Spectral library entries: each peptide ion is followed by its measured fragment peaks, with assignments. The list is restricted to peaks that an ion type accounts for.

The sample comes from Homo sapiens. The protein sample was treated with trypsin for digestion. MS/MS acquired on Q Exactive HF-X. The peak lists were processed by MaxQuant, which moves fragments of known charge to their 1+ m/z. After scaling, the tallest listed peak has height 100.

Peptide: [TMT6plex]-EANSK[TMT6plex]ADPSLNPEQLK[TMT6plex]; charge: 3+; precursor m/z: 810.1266
```text
	227.103 -- 1 int PE
	230.171 -- 20 whole tag
	331.219 -- 2 a(1)
	355.163 -- 3 int PEQ
	359.214 -- 3 b(1)
	376.277 -- 10 y(1)
	412.220 -- 2 int PSLN
	430.250 -- 1 b(2)
	489.361 -- 6 y(2)
	494.797 -- 2 b(5)++
	600.393 -- 1 y(3)-NH3
	617.421 -- 2 y(3)
	804.458 -- 1 precursor-NH3+++
	843.517 -- 16 y(5)
	957.559 -- 2 y(6)
	1059.622 -- 3 b(6)
	1174.650 -- 100 b(7)
	1237.704 -- 2 y(9)-NH3
	1254.728 -- 15 y(9)
	1358.736 -- 7 b(9)
	1585.863 -- 8 b(11)
	2428.368 -- 13 precursor
```
How sure: 99%